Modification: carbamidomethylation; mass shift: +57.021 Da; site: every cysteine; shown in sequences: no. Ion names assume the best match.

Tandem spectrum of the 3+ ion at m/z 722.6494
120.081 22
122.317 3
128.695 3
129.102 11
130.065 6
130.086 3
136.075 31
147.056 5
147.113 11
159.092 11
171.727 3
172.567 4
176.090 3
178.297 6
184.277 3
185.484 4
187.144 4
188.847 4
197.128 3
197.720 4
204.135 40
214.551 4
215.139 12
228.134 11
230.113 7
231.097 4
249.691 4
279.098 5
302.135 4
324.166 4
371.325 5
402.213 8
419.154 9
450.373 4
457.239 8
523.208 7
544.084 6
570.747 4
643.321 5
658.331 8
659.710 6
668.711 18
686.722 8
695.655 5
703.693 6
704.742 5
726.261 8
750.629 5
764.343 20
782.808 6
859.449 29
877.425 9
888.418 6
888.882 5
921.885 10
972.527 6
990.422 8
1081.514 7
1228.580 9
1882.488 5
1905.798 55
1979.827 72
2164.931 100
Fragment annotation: no ion series assigned
Sequence: not identified
Observed mass: 2164.926 Da

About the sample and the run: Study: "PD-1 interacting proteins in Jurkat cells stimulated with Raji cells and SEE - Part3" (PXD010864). Sample species: Homo sapiens. Sample details: strain: Jurkat T cells with Raji B cells; material: cell lysate; extract: Strep-Tactin affinity purification of PD-1 complexes. The peptides result from digestion with trypsin. The mass spectrometer used for acquisition was Orbitrap Fusion Lumos. Fragments with a clear isotope pattern were recalculated as singly charged ions.